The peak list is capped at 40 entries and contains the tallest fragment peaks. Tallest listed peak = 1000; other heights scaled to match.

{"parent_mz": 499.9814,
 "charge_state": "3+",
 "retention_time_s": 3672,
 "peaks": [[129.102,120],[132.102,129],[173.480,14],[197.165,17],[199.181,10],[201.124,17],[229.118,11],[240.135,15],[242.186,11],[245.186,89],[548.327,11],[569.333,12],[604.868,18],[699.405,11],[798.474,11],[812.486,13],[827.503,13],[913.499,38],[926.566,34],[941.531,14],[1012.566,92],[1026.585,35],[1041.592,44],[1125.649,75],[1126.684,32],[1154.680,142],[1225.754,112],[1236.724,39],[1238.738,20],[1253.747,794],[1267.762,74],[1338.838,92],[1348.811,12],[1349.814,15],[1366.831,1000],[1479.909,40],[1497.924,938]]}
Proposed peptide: KLAEKEKVDLVLL, 0.99
Molecular formula: C69H124N16O20; Explained intensity: 86%; Backbone bonds with an ion: 8 of 12; Species: Homo sapiens
Peak identities:
132.102 → y1
245.186 → y2
242.186 → b2
699.405 → b6
827.503 → b7
926.566 → b8
1041.592 → b9
1154.680 → b10
1253.747 → b11
1366.831 → b12
1238.738 → y11-H2O
569.333 → b10-NH3²⁺
1236.724 → b11-NH3
1348.811 → b12-H2O
1349.814 → b12-NH3
1126.684 → a10
1225.754 → a11
1338.838 → a12
1497.924 → p
201.124 → int(DL-CO)
229.118 → int(DL)

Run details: Taxon: Homo sapiens. Note that the peptides were measured with no protease digestion. MS/MS acquired on Orbitrap Fusion.